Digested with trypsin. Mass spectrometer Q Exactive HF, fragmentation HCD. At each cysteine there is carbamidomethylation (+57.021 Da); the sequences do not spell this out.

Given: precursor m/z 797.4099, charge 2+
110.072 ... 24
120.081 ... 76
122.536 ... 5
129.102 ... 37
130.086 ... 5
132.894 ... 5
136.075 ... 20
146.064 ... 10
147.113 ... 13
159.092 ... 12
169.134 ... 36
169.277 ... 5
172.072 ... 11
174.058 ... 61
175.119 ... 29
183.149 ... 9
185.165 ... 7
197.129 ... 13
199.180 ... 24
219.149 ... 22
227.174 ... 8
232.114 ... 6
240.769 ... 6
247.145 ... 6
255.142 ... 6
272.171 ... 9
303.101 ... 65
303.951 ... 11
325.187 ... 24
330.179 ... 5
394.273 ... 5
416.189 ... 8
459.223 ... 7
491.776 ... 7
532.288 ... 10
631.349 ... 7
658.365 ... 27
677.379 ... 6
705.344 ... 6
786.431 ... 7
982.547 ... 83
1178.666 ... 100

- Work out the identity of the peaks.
  175.119 -> y1 +R; 658.365 -> y5; 786.431 -> y6 +Q; 982.547 -> y8 +PV; 491.776 -> y8²⁺; 1178.666 -> y10 +PV; 174.058 -> b1 +(+42.01)-M; 303.101 -> b2 +E; 416.189 -> b3 +I; 146.064 -> a1; 169.134 -> internal PV-CO; 197.129 -> internal PV; 325.187 -> internal PVQ; 159.092 -> immonium W

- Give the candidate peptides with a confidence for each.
    (+42.01)-MEIPVPVQPSWLR 90%

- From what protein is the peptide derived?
  SHSP domain-containing protein (HSPB6, A0ABI7X2P6), residues 1 to 13.

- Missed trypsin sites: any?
  None were missed.

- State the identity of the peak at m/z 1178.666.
  The peak at m/z 1178.666 is assigned to y10, which represents the last 10 residues (PVPVQPSWLR), charge 1+.

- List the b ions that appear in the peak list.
  b1, b2 and b3.